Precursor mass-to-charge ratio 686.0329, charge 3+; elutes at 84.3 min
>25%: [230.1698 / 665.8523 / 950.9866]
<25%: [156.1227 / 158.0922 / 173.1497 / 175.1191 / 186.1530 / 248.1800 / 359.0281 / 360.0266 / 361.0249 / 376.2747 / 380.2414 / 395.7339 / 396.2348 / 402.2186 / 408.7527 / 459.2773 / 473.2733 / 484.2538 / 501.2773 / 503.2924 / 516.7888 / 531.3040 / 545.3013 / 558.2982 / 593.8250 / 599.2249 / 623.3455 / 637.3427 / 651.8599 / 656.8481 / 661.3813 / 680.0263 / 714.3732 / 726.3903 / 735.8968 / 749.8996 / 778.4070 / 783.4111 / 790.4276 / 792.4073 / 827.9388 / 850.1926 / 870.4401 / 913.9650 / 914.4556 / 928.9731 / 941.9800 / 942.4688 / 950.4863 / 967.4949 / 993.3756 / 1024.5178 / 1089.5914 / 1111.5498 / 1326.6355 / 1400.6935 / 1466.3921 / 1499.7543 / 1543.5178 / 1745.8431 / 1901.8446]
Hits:
1. [+229.1629]-GDK[+229.1629]GESGPSGPAGPTGAR - confident
Modified residues: a TMT 6/10/11-plex tag on the N-terminus and a TMT 6/10/11-plex tag on K3
Mass error: +0.9 ppm
Matched intensity: 56%
Backbone bonds with an ion: 13 of 17
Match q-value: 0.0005
From protein: Collagen alpha-1(I) chain (COL1A1, P02452)
Protein's organism: Homo sapiens
Order not fixed by the main ion series: G1-D2, P14-A17
Peaks accounted for: 158.0922: y1-NH3; 175.1191: y1; 230.1698: tag ion; 380.2414: b3²⁺; 402.2186: b2; 408.7527: b4²⁺; 473.2733: b5²⁺; 484.2538: y11²⁺; 501.2773: y5; 516.7888: b6²⁺; 545.3013: b7²⁺; 558.2982: y6; 593.8250: b8²⁺; 637.3427: b9²⁺; 656.8481: b10-H2O²⁺; 665.8523: b10²⁺; 680.0263: parent-H2O³⁺; 714.3732: b11²⁺; 726.3903: y8; 749.8996: b12²⁺; 778.4070: b13²⁺; 783.4111: y9; 827.9388: y16²⁺; 870.4401: y10; 967.4949: y11; 1024.5178: y12; 1089.5914: b7; 1111.5498: y13

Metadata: Source species: Homo sapiens. Proteogenomic study of lung adenocarcinoma in never-smokers lacking EGFR and ALK alterations, integrating genome, transcriptome and TMT-based proteome and phosphoproteome of tumors and adjacent normal tissue. Tumors were classified into proliferation, immune, angiogenesis and metabolism subgroups with distinct outcomes. Each run is one high-pH fraction of a TMT 10-plex set mixing several patients' samples. Protein cleavage by trypsin. The spectra come from Q Exactive, and fragmentation was by HCD.